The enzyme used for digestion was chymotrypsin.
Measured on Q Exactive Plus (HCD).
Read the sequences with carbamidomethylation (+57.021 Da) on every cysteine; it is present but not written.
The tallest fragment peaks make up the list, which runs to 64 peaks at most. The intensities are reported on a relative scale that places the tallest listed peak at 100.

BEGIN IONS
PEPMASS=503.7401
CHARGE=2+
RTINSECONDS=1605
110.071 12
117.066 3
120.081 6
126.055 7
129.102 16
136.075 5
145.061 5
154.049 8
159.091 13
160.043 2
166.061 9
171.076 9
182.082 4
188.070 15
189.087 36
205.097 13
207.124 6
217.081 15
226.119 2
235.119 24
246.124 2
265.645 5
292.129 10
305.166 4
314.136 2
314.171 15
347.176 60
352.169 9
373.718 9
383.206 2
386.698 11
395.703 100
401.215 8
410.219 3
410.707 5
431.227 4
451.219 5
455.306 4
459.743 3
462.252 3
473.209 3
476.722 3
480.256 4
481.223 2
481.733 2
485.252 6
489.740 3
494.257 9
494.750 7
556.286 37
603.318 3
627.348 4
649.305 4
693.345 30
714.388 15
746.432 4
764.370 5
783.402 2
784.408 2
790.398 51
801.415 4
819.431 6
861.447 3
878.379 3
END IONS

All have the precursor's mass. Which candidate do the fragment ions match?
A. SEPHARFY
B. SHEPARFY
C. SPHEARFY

A = SEPHARFY. b and y ion matches: 9 for A, 3 for B and 3 for C.

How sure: near certain
Peak labels: 110.071: imm(H); 120.081: imm(F); 136.075: imm(Y); 182.082: y1; 189.087: a2; 207.124: PH-CO internal; 217.081: b2; 235.119: PH internal; 314.136: b3; 347.176: y5^2+; 395.703: y6^2+; 451.219: y7-H2O^2+; 485.252: y3; 556.286: y4; 693.345: y5; 790.398: y6
Likely co-fragmented peptide: SGDGRLKSW [z=2] - 145.061: b2; 205.097: y1; 292.129: y2; 473.209: b5; 714.388: b7; 746.432: y6; 801.415: b8